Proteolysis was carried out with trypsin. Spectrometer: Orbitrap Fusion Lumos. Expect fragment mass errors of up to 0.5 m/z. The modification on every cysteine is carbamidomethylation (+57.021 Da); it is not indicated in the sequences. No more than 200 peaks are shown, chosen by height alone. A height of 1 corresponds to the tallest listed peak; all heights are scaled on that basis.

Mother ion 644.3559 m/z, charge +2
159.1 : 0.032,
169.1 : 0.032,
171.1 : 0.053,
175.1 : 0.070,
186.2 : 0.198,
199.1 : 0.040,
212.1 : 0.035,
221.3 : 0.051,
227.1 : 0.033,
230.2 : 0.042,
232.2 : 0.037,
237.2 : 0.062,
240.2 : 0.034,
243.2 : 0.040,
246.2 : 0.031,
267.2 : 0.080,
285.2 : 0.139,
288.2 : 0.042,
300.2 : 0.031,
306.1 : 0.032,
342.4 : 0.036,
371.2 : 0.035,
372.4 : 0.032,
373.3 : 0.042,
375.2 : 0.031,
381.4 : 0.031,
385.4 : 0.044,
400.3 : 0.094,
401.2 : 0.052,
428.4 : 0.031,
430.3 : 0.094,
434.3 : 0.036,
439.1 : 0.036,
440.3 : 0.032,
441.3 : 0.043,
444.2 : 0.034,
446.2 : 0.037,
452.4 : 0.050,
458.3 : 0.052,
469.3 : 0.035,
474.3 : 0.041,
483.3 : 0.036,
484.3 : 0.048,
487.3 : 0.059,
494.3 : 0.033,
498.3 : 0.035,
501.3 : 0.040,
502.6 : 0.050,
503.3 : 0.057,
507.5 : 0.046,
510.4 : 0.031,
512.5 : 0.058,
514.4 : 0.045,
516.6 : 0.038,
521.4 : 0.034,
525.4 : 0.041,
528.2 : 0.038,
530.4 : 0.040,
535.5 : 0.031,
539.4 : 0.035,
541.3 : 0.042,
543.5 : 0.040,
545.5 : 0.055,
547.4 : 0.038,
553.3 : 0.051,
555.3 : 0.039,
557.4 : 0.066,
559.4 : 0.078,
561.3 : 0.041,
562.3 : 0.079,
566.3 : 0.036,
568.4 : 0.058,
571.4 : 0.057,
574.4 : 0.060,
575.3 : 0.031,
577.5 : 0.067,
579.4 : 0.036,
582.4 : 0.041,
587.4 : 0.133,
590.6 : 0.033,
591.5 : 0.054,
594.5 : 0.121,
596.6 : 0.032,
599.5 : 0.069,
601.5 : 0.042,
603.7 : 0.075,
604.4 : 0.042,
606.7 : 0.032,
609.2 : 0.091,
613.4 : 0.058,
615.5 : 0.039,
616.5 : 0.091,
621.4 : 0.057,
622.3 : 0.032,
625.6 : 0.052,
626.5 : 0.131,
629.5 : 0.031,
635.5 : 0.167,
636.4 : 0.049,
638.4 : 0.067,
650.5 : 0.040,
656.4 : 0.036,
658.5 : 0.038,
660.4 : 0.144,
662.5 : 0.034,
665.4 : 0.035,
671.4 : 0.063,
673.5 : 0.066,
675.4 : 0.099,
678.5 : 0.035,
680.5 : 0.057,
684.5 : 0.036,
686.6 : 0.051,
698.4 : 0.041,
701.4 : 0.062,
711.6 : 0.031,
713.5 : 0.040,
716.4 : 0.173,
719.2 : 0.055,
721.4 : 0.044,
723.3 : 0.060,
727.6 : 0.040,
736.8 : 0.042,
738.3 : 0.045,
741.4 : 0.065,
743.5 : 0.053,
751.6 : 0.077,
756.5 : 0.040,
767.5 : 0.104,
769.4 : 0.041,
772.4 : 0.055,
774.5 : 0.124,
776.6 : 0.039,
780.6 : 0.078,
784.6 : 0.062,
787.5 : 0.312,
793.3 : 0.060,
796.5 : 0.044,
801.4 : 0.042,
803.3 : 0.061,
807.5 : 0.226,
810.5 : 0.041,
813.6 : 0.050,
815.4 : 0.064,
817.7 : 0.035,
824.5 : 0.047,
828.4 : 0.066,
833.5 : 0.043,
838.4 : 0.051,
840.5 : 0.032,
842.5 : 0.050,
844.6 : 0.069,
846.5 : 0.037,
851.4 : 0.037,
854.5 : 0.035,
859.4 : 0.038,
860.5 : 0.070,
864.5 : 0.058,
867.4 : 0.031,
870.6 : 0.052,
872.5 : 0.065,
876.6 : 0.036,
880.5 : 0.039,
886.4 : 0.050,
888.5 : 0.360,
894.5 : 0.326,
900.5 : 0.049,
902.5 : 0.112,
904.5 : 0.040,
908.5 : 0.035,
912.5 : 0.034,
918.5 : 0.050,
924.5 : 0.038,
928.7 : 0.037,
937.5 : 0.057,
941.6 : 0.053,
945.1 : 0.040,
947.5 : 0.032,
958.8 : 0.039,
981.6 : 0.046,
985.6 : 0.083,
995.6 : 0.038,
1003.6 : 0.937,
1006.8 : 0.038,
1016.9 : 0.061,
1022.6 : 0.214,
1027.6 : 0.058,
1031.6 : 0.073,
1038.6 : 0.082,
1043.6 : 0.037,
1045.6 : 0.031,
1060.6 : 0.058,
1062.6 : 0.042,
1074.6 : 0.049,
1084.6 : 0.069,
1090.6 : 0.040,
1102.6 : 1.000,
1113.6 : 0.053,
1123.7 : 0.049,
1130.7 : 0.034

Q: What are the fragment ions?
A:
ion	m/z
y2	288.2
y4	587.4
y5	716.4
y6	787.5
y7	888.5
y8	1003.6
y9	1102.6
b2	186.2
b3	285.2
b4	400.3
b5	501.3
b7	701.4
b10	1113.6
y8-H2O	985.6
y9-H2O	1084.6
b2-NH3	169.1
b3-H2O	267.2
b5-H2O	483.3
b5-NH3	484.3
b6-NH3	555.3
prec-H2O++	635.5

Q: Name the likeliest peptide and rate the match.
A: GKVDTAEWLLR, probability 0.99

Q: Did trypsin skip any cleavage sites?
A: 1; cleavage was missed after K2.

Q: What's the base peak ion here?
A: The signal at m/z 1102.6 is annotated y9: the last 9 residues (VDTAEWLLR), charge 1+.

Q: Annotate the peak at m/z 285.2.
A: The signal at m/z 285.2 corresponds to b3, namely the first 3 residues (GKV), charge 1+.